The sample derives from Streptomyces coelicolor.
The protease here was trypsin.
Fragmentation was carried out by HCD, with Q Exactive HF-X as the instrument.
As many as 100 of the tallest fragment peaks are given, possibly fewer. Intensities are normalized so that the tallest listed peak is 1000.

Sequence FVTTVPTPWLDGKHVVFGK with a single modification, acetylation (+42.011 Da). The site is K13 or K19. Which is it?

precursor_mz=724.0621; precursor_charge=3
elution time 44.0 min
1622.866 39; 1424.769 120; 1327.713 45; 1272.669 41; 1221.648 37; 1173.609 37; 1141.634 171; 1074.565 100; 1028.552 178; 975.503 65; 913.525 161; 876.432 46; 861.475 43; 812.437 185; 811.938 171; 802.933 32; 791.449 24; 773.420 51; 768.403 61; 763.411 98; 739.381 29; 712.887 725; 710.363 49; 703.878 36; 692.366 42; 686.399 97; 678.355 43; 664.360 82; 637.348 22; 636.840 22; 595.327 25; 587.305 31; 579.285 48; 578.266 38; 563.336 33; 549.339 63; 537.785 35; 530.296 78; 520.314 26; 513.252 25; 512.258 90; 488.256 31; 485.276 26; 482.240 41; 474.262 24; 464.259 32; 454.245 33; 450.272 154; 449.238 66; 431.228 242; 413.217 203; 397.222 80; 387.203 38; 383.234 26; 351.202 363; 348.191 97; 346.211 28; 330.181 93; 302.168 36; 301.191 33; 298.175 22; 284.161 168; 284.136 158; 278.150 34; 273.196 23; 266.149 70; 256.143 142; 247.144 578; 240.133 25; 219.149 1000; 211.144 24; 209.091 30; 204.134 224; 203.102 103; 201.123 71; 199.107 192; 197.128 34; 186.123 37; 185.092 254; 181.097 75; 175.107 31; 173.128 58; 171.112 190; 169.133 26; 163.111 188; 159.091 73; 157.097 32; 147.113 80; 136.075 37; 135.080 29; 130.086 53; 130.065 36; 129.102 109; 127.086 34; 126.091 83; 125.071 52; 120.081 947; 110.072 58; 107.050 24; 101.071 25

K13 fits y2+ at 204.134, y3+ at 351.202 and y4+ at 450.272; the alternative, K19, fails to. The modification resides on K13; written in full, FVTTVPTPWLDGK[Acetyl]HVVFGK.

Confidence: 99%
Ions assigned: imm(H) 110.072 | imm(F) 120.081 | imm(K(ac)-NH3) 126.091 | y1-H2O+ 129.102 | y1-NH3+ 130.086 | y1+ 147.113 | imm(W) 159.091 | VP-CO internal 169.133 | PT-CO internal 171.112 | VT-CO internal 173.128 | TT-CO internal 175.107 | PT-H2O internal 181.097 | TT-H2O internal 185.092 | y2-H2O+ 186.123 | VP internal 197.128 | PT internal 199.107 | VT internal 201.123 | TT internal 203.102 | y2+ 204.134 | a2+ 219.149 | b2+ 247.144 | VTT-H2O internal 284.161 | TVP internal 298.175 | VTT internal 302.168 | b3-H2O+ 330.181 | VVF internal 346.211 | b3+ 348.191 | y3+ 351.202 | PWL internal 397.222 | b4-H2O+ 431.228 | b4+ 449.238 | y4+ 450.272 | GK[Acetyl]HV internal 464.259 | PTPW internal 482.240 | b5-H2O+ 530.296 | y5+ 549.339 | PTPWL internal 595.327 | y11++ 664.360 | y6+ 686.399 | y12-H2O++ 703.878 | y12++ 712.887 | PWLDGK[Acetyl] internal 739.381 | y13++ 763.411 | y14-H2O++ 802.933 | y14++ 811.938 | y14++ iso1 812.437 | y15++ 861.475 | y8+ 913.525 | b17-NH3++ 975.503 | y9+ 1028.552 | y10+ 1141.634 | y11+ 1327.713 | y12+ 1424.769 | y14+ 1622.866